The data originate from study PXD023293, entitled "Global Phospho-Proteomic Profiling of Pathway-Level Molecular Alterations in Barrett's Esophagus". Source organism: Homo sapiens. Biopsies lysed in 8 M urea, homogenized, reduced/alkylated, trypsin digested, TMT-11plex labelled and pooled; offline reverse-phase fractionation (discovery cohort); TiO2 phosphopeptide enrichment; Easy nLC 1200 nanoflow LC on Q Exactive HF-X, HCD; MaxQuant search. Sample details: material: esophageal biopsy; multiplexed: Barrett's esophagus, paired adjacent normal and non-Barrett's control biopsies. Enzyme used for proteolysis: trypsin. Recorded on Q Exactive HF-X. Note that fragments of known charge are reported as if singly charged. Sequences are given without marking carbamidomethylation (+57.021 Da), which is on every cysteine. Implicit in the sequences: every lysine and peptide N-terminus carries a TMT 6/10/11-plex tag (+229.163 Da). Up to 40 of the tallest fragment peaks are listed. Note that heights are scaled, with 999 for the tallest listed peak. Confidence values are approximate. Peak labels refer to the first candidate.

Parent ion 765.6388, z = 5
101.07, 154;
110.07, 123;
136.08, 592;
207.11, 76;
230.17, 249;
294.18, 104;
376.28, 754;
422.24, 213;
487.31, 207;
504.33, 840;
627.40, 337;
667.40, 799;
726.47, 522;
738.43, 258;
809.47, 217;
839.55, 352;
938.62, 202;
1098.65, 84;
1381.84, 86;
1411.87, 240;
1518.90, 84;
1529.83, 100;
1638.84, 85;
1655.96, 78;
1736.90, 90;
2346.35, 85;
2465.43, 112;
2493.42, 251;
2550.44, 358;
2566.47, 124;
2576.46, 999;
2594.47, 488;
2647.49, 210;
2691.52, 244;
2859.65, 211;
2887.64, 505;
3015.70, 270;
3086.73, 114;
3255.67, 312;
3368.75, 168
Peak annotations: imm(Q) = 101.07 | imm(H) = 110.07 | imm(Y) = 136.08 | tag ion = 230.17 | internal PPV = 294.18 | y1 = 376.28 | internal PPVQ = 422.24 | y2-NH3 = 487.31 | y2 = 504.33 | b4 = 627.40 | y3 = 667.40 | b5 = 726.47 | y4 = 738.43 | y5 = 809.47 | b6 = 839.55 | b7 = 938.62 | b8 = 1098.65 | b11 = 1381.84 | b12 = 1518.90 | b13 = 1655.96 | b17 = 2346.35 | a18 = 2465.43 | b18 = 2493.42 | a19 = 2566.47 | b19-H2O = 2576.46 | b19 = 2594.47 | b20 = 2691.52 | a22 = 2859.65 | b22 = 2887.64 | b23 = 3015.70 | b24 = 3086.73
Suggested sequence: LLGNVLVCVLAHHFGKEFTPPVQAAYQK (99%)
Chemical formula: C170[13C]12H286N41[15N]3O43S; Bond coverage: 18 of 27; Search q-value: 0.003; Protein: Hemoglobin subunit beta (HBB, P68871); Species: Homo sapiens; Measured neutral mass: 3823.158 Da; Residues the ladder does not order: L1-N4, V9-A11, F14-E17, P21-V22